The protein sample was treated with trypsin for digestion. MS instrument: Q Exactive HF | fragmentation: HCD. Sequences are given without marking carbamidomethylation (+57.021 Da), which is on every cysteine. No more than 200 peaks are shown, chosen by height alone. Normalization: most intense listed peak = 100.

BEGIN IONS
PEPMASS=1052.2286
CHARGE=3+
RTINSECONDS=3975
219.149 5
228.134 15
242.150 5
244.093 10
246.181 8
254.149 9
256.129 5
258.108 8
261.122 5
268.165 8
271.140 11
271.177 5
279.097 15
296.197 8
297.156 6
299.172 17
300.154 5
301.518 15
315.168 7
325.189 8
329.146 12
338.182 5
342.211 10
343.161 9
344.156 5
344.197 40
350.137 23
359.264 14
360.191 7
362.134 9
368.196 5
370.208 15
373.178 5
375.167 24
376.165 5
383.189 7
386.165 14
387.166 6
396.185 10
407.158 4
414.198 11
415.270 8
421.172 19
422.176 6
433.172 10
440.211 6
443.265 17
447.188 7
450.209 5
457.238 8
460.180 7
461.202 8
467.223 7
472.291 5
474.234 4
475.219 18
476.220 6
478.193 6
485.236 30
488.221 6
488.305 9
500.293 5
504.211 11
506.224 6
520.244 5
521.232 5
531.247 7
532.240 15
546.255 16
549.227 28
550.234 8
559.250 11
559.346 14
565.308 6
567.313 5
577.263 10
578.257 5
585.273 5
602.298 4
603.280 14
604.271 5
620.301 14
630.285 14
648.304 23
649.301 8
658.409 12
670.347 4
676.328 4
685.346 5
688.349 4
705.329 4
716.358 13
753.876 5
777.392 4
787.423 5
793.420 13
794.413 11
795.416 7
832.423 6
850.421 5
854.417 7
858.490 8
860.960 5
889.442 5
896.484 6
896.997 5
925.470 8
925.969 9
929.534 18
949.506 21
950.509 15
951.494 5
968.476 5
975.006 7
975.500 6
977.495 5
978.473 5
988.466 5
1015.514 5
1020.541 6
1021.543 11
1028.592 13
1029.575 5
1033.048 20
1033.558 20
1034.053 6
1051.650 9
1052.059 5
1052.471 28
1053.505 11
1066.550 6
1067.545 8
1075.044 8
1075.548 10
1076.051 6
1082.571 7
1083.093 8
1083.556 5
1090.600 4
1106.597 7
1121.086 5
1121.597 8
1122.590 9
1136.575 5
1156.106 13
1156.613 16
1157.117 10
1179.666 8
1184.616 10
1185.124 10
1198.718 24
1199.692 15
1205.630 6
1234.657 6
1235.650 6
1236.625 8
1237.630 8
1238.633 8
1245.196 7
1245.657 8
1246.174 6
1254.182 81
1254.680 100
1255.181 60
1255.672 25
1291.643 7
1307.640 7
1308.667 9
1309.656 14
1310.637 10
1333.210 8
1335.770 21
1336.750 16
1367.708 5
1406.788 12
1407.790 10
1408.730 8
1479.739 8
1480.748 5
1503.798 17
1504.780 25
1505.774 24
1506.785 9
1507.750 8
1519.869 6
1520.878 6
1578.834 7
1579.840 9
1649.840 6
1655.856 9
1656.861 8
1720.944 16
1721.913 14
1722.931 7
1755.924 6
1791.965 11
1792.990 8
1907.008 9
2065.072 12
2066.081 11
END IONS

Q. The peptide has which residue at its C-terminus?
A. Lysine, written K.

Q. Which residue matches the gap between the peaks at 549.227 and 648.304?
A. Gap 99.077: valine (V), residue mass 99.068.

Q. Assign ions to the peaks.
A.
  1254.680 y26++ 13C
  1254.182 y26++
  1255.181 y26++ 13C2
  344.197 internal PVF
  549.227 b6
  1255.672 y26++ 13C3
  1504.780 b32++
  1198.718 y12
  648.304 b7
  1335.770 y13
  1033.558 y22++ 13C
  1033.048 y22++
  421.172 b4
  929.534 y9
  443.265 internal VPVF
  1156.613 y24++ 13C
  1720.944 y18
  950.509 y30+++
  228.134 internal AGV
  620.301 a7
  630.285 b7-H2O
  559.346 y5
  359.264 y3
  1156.106 y24++
  1028.592 y10
  658.409 y6
  1406.788 y14
  2065.072 y22
  2066.081 y22 13C
  1791.965 y19
  244.093 internal DAG
  1184.616 b26++
  1157.117 y24++ 13C2
  1185.124 b26++ 13C
  1407.790 y14 13C
  343.161 internal DAGV
  488.305 y4
  254.149 internal GVP
  1907.008 y20
  550.234 b6 13C
  1245.657 y26-NH3++
  296.197 internal VPV
  246.181 y2
  858.490 y8
  649.301 b7 13C
  1082.571 y23++
  422.176 b4 13C
  896.484 y19++
  1034.053 y22++ 13C2
  1205.630 y25++
  1520.878 y15 13C
  1519.869 y15
  300.154 internal AEV
  521.232 a6
  242.150 internal VAA

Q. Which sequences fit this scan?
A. AAYDAGVPVFVGTDAGGSLAHGLVAAEVAELVK
Confidence: 90%